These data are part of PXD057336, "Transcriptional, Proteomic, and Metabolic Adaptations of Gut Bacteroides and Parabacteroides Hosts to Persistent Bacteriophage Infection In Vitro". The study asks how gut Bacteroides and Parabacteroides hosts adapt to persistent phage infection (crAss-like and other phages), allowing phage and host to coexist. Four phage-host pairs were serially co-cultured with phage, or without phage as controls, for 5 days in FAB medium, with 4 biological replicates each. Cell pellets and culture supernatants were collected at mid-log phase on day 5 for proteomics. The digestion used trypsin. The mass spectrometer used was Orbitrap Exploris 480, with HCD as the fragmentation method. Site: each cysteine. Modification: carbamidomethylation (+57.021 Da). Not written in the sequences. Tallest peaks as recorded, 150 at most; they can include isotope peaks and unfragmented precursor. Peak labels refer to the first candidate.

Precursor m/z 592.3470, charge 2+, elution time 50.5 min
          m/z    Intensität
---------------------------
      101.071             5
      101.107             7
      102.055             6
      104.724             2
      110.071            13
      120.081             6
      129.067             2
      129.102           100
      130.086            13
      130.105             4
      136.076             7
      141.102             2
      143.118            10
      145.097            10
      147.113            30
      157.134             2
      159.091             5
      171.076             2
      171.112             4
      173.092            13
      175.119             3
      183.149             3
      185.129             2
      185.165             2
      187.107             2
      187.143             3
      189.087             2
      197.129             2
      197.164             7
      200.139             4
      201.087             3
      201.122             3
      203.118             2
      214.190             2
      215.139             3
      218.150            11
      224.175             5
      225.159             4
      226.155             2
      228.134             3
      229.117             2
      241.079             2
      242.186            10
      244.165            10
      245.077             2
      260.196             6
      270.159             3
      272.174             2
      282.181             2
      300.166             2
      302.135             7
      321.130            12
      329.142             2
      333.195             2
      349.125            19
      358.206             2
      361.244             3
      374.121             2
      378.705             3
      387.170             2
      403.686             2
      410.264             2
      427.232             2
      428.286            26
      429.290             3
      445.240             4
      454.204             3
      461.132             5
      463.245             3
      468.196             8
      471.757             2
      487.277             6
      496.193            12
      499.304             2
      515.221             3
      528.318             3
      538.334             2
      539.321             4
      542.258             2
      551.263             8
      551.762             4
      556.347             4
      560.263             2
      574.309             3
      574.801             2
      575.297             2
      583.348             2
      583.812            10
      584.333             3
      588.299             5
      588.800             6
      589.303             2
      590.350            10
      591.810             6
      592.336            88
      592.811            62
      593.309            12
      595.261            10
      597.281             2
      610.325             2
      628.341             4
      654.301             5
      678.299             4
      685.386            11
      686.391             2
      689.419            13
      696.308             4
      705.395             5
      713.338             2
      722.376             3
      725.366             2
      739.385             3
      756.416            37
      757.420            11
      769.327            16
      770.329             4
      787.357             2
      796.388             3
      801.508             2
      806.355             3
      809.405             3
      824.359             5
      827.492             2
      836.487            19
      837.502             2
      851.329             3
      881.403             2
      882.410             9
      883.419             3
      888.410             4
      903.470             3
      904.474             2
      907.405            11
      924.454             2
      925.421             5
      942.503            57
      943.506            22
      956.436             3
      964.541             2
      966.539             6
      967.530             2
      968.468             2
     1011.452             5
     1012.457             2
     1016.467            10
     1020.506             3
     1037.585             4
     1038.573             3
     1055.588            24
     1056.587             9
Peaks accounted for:
| m/z | ion |
|---|---|
| 147.113 | y1 +K |
| 218.150 | y2 +A |
| 428.286 | y4 +PL |
| 556.347 | y5 +Q |
| 685.386 | y6 +E |
| 942.503 | y8 +WA |
| 471.757 | y8 2+ |
| 1055.588 | y9 +L |
| 242.186 | b2 +KL |
| 499.304 | b4 +WA |
| 628.341 | b5 +E |
| 378.705 | b6 2+ +Q |
| 427.232 | b7 2+ +P |
| 966.539 | b8 +L |
| 1037.585 | b9 +A |
| 129.102 | y1-H2O |
| 130.086 | y1-NH3 |
| 200.139 | y2-H2O |
| 201.122 | y2-NH3 |
| 539.321 | y5-NH3 |
| 270.159 | y5-NH3 2+ |
| 463.245 | y8-NH3 2+ |
| 224.175 | b2-H2O |
| 225.159 | b2-NH3 |
| 101.107 | a1 |
| 214.190 | a2 |
| 282.181 | internal PLA |
| 329.142 | internal AEQ |
| 515.221 | internal WAEQ |
| 101.071 | immonium Q |
| 102.055 | immonium E |
| 159.091 | immonium W |
| 130.105 | y1-H2O iso1 |
| 429.290 | y4 iso1 |
| 686.391 | y6 iso1 |
| 943.506 | y8 iso1 |
| 1056.587 | y9 iso1 |
Matches:
* KLWAEQPLAK, 0.99
Elemental formula: C56H90N14O14 | Error: +2.8 ppm | Matched intensity: 37% | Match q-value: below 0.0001 | Stretches of unproven order: W3-A4